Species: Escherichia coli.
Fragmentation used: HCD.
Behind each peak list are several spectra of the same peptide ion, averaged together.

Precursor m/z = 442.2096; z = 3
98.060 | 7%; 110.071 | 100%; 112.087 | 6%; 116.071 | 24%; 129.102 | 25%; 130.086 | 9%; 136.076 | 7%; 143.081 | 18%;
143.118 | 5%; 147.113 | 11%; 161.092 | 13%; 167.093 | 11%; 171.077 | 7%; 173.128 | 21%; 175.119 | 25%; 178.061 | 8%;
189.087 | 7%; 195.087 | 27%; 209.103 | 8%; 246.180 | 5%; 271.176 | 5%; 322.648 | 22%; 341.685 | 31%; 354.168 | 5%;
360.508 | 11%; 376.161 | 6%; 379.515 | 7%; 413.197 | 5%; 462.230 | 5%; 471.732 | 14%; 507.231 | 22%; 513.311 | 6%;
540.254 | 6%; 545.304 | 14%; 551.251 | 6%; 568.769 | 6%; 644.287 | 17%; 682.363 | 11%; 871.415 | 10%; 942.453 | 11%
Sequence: STGHAGGIHNW(diox)R
How sure: high, 99%
PTMs: dioxidation on W11; Share of listed intensity explained: 61%; From protein: Metalloprotease PmbA (pmbA, P0AFK0); Location: 341-352; Protein's organism: Escherichia coli
Annotated peaks: 110.071 immonium H; 112.087 immonium R-NH3; 161.092 a(2); 167.093 internal GH-CO; 171.077 b(2)-H2O; 175.119 y(1); 189.087 b(2); 195.087 internal GH; 209.103 internal HA; 322.648 y(4)++; 360.508 y(9)+++; 376.161 y(2)-NH3; 379.515 y(10)+++; 413.197 y(11)+++; 471.732 y(8)++; 507.231 y(3); 540.254 y(9)++; 568.769 y(10)++; 644.287 y(4); 871.415 y(7); 942.453 y(8)